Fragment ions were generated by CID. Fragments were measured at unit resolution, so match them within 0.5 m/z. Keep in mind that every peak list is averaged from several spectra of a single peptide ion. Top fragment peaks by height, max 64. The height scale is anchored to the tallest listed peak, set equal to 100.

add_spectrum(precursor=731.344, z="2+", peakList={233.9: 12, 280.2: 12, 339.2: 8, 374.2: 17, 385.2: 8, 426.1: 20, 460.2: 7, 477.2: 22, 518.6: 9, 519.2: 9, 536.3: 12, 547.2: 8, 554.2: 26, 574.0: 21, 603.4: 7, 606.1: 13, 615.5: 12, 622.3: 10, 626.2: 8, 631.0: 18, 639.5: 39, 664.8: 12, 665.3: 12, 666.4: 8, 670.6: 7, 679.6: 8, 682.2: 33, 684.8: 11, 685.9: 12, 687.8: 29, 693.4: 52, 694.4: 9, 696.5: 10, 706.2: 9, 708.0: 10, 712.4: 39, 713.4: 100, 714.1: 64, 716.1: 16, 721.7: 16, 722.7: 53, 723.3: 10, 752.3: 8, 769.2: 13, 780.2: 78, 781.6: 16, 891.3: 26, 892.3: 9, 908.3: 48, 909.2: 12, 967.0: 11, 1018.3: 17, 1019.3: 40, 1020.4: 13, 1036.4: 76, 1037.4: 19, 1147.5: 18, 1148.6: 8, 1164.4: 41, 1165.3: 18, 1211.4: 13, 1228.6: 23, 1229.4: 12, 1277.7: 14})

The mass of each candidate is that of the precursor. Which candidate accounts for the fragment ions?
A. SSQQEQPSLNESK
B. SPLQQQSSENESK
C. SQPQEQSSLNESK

SPLQQQSSENESK, candidate B. The matched b and y ions number 5 for A, 17 for B and 6 for C.

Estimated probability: 0.99
Labelled peaks: 477.2: y4; 606.1: y5; 693.4: y6; 780.2: y7; 908.3: y8; 1036.4: y9; 518.6: y9^2+; 1164.4: y10; 639.5: y11^2+; 687.8: y12^2+; 426.1: b4; 554.2: b5; 682.2: b6; 769.2: b7; 1228.6: b11; 460.2: y4-17; 891.3: y8-17; 1019.3: y9-17; 665.3: b6-17; 752.3: b7-17; 1211.4: b11-17; 694.4: y6 M+1; 892.3: y8-17 M+1; 909.2: y8 M+1; 1020.4: y9-17 M+1; 1037.4: y9 M+1; 1165.3: y10 M+1; 1229.4: b11 M+1